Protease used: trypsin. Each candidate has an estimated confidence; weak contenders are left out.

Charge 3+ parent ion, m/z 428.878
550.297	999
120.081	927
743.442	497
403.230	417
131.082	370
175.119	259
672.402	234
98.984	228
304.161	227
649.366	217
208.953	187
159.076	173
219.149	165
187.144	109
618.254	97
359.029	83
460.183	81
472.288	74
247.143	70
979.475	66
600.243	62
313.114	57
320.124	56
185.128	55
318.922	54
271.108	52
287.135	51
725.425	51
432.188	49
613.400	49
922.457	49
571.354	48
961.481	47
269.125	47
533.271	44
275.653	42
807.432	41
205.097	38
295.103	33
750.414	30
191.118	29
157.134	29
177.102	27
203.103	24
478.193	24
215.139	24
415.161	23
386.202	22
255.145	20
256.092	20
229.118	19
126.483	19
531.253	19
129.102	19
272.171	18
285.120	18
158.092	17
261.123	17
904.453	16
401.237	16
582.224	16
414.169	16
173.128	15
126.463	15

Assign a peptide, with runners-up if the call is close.
SAFGN(+0.98)GTVFVER (secure)

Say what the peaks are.
120.081 = immonium F; 131.082 = a2; 158.092 = y1-NH3; 159.076 = b2; 175.119 = y1; 177.102 = int FG-CO; 205.097 = int FG; 219.149 = int VF-CO; 229.118 = int VE; 247.143 = int VF; 275.653 = y4++; 287.135 = y2-NH3; 304.161 = y2; 320.124 = int FGN(+0.98); 386.202 = y3-NH3; 403.230 = y3; 460.183 = b5-H2O; 478.193 = b5; 533.271 = y4-NH3; 550.297 = y4; 618.254 = b7-H2O; 649.366 = y5; 750.414 = y6; 807.432 = y7; 904.453 = y8-H2O; 922.457 = y8; 961.481 = y9-H2O; 979.475 = y9

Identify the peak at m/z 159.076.
At m/z 159.076: b2, corresponding to the first 2 residues (SA), charge 1+.

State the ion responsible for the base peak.
m/z 550.297 corresponds to y4, i.e. the last 4 residues (FVER), charge 1+.

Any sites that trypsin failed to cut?
No missed cleavages.

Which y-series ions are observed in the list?
y1, y2, y3, y4, y5, y6, y7, y8 and y9.